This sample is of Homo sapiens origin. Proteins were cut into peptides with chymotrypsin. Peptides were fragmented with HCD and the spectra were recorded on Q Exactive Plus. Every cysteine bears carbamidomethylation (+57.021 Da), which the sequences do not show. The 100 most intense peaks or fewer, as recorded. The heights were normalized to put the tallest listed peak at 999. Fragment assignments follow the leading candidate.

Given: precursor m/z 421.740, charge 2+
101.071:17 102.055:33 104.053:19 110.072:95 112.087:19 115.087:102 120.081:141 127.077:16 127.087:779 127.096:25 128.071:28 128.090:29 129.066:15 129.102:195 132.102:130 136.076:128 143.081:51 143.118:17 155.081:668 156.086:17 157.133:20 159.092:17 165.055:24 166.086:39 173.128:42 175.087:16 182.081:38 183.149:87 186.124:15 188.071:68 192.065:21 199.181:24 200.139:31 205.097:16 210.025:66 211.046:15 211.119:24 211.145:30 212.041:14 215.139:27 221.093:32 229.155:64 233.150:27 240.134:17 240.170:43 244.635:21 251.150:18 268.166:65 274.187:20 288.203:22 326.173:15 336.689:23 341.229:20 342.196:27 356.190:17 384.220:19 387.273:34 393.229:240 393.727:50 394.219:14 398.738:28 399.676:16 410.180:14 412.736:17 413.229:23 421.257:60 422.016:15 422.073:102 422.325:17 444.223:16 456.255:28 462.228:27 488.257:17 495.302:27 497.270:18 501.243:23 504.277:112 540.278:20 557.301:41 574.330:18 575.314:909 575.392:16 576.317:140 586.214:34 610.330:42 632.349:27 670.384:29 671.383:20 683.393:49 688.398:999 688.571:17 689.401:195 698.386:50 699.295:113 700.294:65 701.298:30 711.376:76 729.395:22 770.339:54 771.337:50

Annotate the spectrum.
688.398 y6 | 575.314 y5 | 127.087 a2 | 155.081 b2 | 393.229 y7^2 | 689.401 y6 isotope | 576.317 y5 isotope | 132.102 y1 | 504.277 y4 | 183.149 PL-28 internal | 711.376 b7 | 268.166 b3 | 393.727 y7^2 isotope | 240.170 a3 | 610.330 b6 | 557.301 y5-18 | 211.145 PL internal | 128.090 a2 isotope | 670.384 y6-18 | 456.255 LARD internal | 215.139 y2-18 | 495.302 b5 | 233.150 y2 | 413.229 precursor-17^2 | 341.229 LAR internal | 671.383 y6-18 isotope | 112.087 imm(R-17) | 384.220 y7-18^2 | 412.736 precursor-18^2 | 156.086 b2 isotope | 356.190 b7^2 | 444.223 ARDT internal

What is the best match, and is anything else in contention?
GPLARDTL (confidence 99%)

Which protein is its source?
Acetyl-coenzyme A synthetase 2-like, mitochondrial (ACSS1, Q9NUB1), residues 74 to 81; the same sequence is also encoded elsewhere (other genes: 1).

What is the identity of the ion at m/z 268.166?
Identity of m/z 268.166: b3 - the first 3 residues (GPL), charge 1+.